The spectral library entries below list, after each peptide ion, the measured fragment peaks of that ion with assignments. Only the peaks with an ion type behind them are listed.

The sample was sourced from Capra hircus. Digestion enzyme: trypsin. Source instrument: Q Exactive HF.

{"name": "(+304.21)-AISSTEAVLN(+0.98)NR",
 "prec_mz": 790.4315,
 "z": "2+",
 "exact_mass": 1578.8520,
 "ions": [[175.119, 13.28, "y1"], [272.136, 14.64, "y2-NH3"], [289.162, 100.00, "y2"], [348.248, 4.18, "a1"], [376.246, 36.11, "b1"], [386.177, 2.66, "y3-H2O"], [404.190, 12.77, "y3"], [489.331, 8.47, "b2"], [517.273, 2.66, "y4"], [764.435, 2.80, "b5"], [893.491, 4.61, "b6"], [964.520, 6.49, "b7"], [1063.588, 4.32, "b8"], [1091.544, 5.83, "y10"], [1204.622, 3.60, "y11"]]}
Match confidence: confident

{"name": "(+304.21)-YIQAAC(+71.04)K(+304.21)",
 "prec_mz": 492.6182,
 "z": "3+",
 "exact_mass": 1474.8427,
 "ions": [[101.071, 36.71, "imm(Q)"], [136.076, 23.36, "imm(Y)"], [305.209, 29.00, "whole tag"], [440.275, 20.85, "a1"], [451.313, 76.65, "y1"], [468.273, 100.00, "b1"], [581.359, 32.56, "b2"], [625.359, 16.44, "y2"], [696.404, 6.79, "y3"], [709.417, 19.84, "b3"]]}
Match confidence: probable

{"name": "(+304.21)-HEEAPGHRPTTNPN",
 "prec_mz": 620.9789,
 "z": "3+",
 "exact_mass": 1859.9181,
 "ions": [[102.055, 12.59, "imm(E)"], [110.072, 49.49, "imm(H)"], [133.061, 12.09, "y1"], [213.087, 22.16, "y2-NH3"], [221.637, 24.55, "b1^2+"], [230.114, 100.00, "y2"], [286.160, 34.11, "b2^2+"], [350.682, 52.05, "b3^2+"], [386.203, 15.10, "b4^2+"], [414.273, 11.08, "a1"], [442.271, 33.57, "b1"], [448.243, 10.97, "internal-PGHR"], [571.315, 21.81, "b2"], [609.820, 8.53, "b8^2+"], [700.354, 21.78, "b3"], [771.389, 14.36, "b4"], [816.409, 12.00, "b12^2+"]]}
Match confidence: confident